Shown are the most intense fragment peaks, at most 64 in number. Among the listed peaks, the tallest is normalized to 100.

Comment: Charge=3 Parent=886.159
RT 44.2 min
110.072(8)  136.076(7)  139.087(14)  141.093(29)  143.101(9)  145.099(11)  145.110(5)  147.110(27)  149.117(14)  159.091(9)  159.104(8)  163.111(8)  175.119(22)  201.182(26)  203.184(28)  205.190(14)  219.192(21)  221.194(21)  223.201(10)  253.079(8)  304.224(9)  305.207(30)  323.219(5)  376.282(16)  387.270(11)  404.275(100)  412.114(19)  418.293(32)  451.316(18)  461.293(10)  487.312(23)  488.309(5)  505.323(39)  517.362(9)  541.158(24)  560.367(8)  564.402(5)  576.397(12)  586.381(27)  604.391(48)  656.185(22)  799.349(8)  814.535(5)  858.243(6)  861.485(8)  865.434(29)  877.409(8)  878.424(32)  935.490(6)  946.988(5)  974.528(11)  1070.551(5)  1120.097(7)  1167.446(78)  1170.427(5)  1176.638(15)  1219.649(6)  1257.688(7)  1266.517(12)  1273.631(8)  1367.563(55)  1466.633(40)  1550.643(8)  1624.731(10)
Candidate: [iTRAQ8plex]-LVSSEDTGRDEATVQSLLK[iTRAQ8plex]
Reliability: 90%
Modified residues: an iTRAQ 8-plex tag on the N-terminus and an iTRAQ 8-plex tag on K19
Chemical formula: C99[13C]14H194N30[15N]2O40
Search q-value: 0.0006
Protein match: Spectrin beta chain (C7M84_024728, A0A423U089)
Location: 761-779
Species: Penaeus vannamei
Measured neutral mass: 2655.455 Da
Stretches of unproven order: S4-D6, T7-Q15, S16-L17
Ions assigned: 418.29 [b1], 451.32 [y1], 487.31 [y6-H2O++], 517.36 [b2], 564.40 [y2], 576.40 [a3], 586.38 [b3-H2O], 604.39 [b3], 861.49 [y13++], 935.49 [b6], 946.99 [b15++], 974.53 [y15-H2O++], 1070.55 [y17++], 1120.10 [y18++]

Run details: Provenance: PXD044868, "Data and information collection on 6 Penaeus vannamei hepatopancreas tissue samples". Sample species: Penaeus vannamei. Sample details: material: hepatopancreas; treatment: white spot syndrome virus infection; time: 12 h post infection. For digestion, trypsin was used. Acquired on Q Exactive HF.